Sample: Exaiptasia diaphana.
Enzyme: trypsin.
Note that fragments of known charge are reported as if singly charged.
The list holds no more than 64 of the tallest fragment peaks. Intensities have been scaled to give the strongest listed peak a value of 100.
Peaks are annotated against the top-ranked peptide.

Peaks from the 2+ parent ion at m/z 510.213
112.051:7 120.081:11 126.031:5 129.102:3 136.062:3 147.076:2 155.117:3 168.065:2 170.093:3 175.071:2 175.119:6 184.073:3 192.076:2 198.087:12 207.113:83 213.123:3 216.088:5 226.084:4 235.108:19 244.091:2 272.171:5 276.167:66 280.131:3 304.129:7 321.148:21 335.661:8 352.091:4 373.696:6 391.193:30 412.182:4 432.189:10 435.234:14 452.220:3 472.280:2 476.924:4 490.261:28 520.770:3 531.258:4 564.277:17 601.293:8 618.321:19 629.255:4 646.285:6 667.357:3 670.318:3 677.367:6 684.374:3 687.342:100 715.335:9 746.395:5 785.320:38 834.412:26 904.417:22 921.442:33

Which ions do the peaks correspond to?
175.119: y1 +R, 276.167: y2 +T, 391.193: y3 +D, 490.261: y4 +V, 618.321: y5 +Q, 785.320: y6 +S[Phospho], 235.108: b2 +SF, 601.293: y5-NH3, 687.342: y6-H3PO4, 834.412: y7-H3PO4, 304.129: b3-H3PO4, 432.189: b4-H3PO4, 531.258: b5-H3PO4, 646.285: b6-H3PO4, 207.113: a2, 120.081: imm(F)

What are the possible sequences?
SFS[Phospho]QVDTR
Estimated probability: 0.99
Not ruled out: n/a

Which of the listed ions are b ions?
b2.